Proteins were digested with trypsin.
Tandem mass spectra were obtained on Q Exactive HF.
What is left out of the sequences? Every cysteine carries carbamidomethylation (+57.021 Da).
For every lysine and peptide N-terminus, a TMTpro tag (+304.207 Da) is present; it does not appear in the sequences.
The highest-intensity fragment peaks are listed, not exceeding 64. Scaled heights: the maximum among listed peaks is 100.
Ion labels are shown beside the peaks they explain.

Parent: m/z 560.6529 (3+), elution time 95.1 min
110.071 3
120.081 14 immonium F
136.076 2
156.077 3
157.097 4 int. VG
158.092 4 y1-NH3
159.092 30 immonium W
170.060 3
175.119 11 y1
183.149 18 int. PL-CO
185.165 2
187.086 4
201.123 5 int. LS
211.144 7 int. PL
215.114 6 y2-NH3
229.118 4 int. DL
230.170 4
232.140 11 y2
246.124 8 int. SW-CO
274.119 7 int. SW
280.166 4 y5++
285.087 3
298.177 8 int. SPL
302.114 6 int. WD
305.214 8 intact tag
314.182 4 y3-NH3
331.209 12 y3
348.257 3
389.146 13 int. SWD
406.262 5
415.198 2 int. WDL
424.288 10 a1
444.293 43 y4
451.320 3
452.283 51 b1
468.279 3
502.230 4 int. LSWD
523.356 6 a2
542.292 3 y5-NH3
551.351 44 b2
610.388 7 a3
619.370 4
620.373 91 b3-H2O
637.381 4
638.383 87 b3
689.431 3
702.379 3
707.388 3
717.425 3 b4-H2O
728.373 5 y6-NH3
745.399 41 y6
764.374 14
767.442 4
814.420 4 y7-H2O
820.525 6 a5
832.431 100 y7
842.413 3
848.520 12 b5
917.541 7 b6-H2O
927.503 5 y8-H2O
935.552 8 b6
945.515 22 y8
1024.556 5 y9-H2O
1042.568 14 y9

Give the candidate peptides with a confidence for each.
1. FVSPLSWDLVGR | 99%

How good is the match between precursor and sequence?
Compared with the calculated m/z (560.6529), the error amounts to +0.1 ppm.